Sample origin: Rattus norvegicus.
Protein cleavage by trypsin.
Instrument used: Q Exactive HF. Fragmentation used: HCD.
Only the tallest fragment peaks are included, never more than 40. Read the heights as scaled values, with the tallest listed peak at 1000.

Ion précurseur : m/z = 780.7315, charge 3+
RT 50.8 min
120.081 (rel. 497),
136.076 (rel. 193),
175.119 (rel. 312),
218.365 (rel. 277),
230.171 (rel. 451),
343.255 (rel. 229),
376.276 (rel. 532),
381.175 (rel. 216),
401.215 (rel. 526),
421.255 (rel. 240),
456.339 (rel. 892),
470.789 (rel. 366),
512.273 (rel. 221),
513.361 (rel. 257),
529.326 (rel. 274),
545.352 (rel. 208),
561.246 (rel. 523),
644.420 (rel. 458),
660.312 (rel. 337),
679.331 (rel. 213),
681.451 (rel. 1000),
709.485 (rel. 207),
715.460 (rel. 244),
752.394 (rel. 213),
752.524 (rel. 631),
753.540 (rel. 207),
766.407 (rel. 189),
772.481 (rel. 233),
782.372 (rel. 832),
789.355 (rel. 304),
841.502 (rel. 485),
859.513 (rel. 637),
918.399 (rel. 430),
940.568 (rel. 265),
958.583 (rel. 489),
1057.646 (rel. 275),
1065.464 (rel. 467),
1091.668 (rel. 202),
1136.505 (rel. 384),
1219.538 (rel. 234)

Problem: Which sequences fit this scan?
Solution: (tmt)-TTLVAGSVVM(ox)AFEEVC(cam)PER (near certain)

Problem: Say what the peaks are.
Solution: {"imm(F)": 120.08, "y1": 175.12, "intact tag": 230.17, "y3": 401.22, "b3": 545.35, "y4": 561.25, "b4": 644.42, "y5": 660.31, "b5": 715.46, "b6": 772.48, "y6": 789.36, "b7-H2O": 841.50, "b7": 859.51, "y7": 918.40, "b8-H2O": 940.57, "b8": 958.58, "b9": 1057.65, "y8": 1065.46, "y9": 1136.51, "y10-CH4SO": 1219.54}

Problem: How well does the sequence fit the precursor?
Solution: The calculated value is m/z 780.7307, and the resulting error is +1.0 ppm.

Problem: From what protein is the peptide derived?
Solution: AP-3 complex subunit beta (Ap3b2, A0ABK0LE23), residues 238 to 256; number of other genes with the same peptide: 1.